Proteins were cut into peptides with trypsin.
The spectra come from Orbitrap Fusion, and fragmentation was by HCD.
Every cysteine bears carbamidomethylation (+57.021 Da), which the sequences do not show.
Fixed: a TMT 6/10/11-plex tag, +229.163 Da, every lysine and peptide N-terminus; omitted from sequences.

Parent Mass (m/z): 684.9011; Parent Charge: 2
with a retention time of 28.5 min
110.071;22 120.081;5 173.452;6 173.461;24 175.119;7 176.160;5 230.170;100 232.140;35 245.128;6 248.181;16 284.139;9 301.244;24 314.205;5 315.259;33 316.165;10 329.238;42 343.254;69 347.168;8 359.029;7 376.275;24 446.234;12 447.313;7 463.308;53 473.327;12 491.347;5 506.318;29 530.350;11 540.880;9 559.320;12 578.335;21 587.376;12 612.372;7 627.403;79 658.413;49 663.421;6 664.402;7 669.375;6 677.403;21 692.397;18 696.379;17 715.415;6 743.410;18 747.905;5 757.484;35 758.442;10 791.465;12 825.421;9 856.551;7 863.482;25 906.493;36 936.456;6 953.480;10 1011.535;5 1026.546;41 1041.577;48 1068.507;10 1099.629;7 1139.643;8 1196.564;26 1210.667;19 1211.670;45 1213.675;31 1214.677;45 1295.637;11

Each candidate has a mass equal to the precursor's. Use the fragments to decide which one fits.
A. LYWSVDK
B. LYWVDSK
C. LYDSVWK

LYWVDSK, choice B. Totals of matched b and y ions: 7 for A, 11 for B and 5 for C.

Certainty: secure, 99%
Fragment matches: tag ion at 230.17; a1+ at 315.26; b1+ at 343.25; y1+ at 376.28; y2+ at 463.31; b2+ at 506.32; y3+ at 578.34; a3+ at 664.40; y4+ at 677.40; b3+ at 692.40; b4+ at 791.47; y5+ at 863.48; b5+ at 906.49; y6+ at 1026.55
Probably mixed in: VPWMPPGK [z=2] - y3+ at 530.35; b3+ at 612.37; y4+ at 627.40; b4+ at 743.41; y5+ at 758.44; y7+ at 1041.58